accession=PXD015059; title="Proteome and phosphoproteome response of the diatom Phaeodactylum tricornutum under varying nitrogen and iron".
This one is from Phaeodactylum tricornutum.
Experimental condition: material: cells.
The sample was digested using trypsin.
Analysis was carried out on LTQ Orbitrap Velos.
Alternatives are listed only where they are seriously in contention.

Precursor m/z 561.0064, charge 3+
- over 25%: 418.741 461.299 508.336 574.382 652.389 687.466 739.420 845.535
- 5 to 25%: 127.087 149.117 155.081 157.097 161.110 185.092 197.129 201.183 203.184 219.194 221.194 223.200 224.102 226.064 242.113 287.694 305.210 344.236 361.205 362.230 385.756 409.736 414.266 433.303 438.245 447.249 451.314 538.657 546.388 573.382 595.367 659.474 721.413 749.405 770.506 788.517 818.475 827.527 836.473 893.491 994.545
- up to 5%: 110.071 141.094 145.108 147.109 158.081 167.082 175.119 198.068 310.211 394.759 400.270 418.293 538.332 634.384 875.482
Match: [iTRAQ8plex]-GVLLTGPSGSGK[iTRAQ8plex]
Confidence in the match: 99%
Modified residues: an iTRAQ 8-plex tag on the N-terminus and an iTRAQ 8-plex tag on K12 | Chemical formula: C60[13C]14H129N19[15N]2O22 | Bonds covered: 11 of 11 | Source protein: Cell division cycle protein 48 (sCdc48, B7G1T3) | Position in protein: 367-378 | Measured neutral mass: 1679.997 Da
Fragment assignments:
451.314 y1
508.336 y2
595.367 y3
652.389 y4
739.420 y5
836.473 y6
418.741 y6²⁺
893.491 y7
447.249 y7²⁺
994.545 y8
362.230 b1
461.299 b2
574.382 b3
687.466 b4
788.517 b5
845.535 b6
634.384 y4-H2O
721.413 y5-H2O
361.205 y5-H2O²⁺
409.736 y6-H2O²⁺
875.482 y7-H2O
438.245 y7-H2O²⁺
770.506 b5-H2O
827.527 b6-H2O
433.303 a2
546.388 a3
659.474 a4
127.087 internal GP-CO
155.081 internal GP
157.097 internal PS-CO
167.082 internal PS-H2O
185.092 internal PS
224.102 internal GPS-H2O
242.113 internal GPS
305.210 intact tag